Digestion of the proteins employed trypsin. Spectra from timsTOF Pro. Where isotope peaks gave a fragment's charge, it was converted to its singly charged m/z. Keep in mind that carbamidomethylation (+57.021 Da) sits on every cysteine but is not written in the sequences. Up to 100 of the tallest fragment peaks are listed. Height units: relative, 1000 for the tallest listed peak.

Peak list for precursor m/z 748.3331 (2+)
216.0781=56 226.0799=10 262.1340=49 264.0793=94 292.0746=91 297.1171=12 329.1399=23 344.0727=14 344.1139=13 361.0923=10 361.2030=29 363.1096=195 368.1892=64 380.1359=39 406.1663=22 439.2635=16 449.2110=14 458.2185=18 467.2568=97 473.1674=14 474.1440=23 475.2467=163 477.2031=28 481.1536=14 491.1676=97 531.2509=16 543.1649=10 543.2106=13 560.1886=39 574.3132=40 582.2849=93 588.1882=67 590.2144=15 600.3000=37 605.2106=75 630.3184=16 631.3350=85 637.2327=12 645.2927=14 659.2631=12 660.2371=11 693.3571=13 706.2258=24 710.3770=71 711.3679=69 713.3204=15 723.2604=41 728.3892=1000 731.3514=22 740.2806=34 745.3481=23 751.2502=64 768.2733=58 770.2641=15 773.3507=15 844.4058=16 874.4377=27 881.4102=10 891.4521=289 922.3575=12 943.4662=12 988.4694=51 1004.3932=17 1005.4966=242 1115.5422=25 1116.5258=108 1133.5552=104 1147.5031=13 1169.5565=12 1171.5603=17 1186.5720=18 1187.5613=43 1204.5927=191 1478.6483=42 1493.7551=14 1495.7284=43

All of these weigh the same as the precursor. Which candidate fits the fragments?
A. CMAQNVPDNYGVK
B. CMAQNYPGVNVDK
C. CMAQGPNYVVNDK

Choice B (CMAQNYPGVNVDK). How many b and y ions match? 8 for A, 15 for B and 9 for C.

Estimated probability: 99%
Peaks accounted for: 262.1340: y2, 361.2030: y3, 475.2467: y4, 574.3132: y5, 631.3350: y6, 728.3892: y7, 891.4521: y8, 1005.4966: y9, 1133.5552: y10, 1204.5927: y11, 292.0746: b2, 363.1096: b3, 491.1676: b4, 605.2106: b5, 768.2733: b6, 922.3575: b8, 458.2185: y4-NH3, 710.3770: y7-H2O, 711.3679: y7-NH3, 874.4377: y8-NH3, 988.4694: y9-NH3, 1115.5422: y10-H2O, 1116.5258: y10-NH3, 1186.5720: y11-H2O, 1187.5613: y11-NH3, 473.1674: b4-H2O, 474.1440: b4-NH3, 588.1882: b5-NH3, 751.2502: b6-NH3, 1004.3932: b9-NH3, 264.0793: a2, 740.2806: a6, 329.1399: int. NVD, 368.1892: int. PGVN, 406.1663: int. QNY, 467.2568: int. PGVNV, 477.2031: int. AQNY, 582.2849: int. PGVNVD